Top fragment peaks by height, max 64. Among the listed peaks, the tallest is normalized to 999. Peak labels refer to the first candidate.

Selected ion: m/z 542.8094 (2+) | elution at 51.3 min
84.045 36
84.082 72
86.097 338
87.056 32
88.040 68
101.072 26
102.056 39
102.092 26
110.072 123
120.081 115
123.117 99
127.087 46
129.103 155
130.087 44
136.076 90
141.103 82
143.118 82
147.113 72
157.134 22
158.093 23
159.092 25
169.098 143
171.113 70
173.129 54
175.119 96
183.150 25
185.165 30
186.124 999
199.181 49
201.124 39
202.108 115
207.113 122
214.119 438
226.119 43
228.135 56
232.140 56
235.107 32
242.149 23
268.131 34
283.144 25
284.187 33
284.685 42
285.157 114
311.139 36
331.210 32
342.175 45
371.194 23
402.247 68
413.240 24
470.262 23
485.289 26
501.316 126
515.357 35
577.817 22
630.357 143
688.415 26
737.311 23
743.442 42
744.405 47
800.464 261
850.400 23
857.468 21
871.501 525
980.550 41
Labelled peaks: 84.05 -> E-H2O immonium | 86.10 -> L/I immonium | 87.06 -> a(1) | 102.06 -> E immonium | 143.12 -> VA-CO internal | 158.09 -> y(1)-NH3 | 171.11 -> VA internal | 175.12 -> y(1) | 186.12 -> a(2) | 214.12 -> b(2) | 228.14 -> VAG internal | 232.14 -> y(2) | 242.15 -> AGL internal | 268.13 -> b(3)-NH3 | 285.16 -> b(3) | 331.21 -> y(3) | 342.18 -> b(4) | 371.19 -> AGLE internal | 402.25 -> y(4) | 413.24 -> LEVA internal | 501.32 -> y(5) | 630.36 -> y(6) | 743.44 -> y(7) | 800.46 -> y(8) | 871.50 -> y(9)
Peptide matches:
#1 NVAGLEVAVGR (prob. 99%)
PTMs: none | Chemical formula: C46H81N15O15 | Error: +0.5 ppm | Intensity explained: 64% | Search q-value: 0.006 | Protein match: SHSP domain-containing protein (Esi_0255_0014, D7FTP7) | Residues: 420-430 | Precursor neutral mass: 1083.604 Da

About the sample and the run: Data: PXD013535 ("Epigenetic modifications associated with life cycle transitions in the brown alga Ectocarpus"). The sample derives from Ectocarpus siliculosus. Sample details: strain: Ec32; material: histones from isolated nuclei; extract: acid-extracted histones, SDS-PAGE gel band, protease digest. Protein digestion was performed with trypsin. Run on Q Exactive HF-X, fragmented with HCD.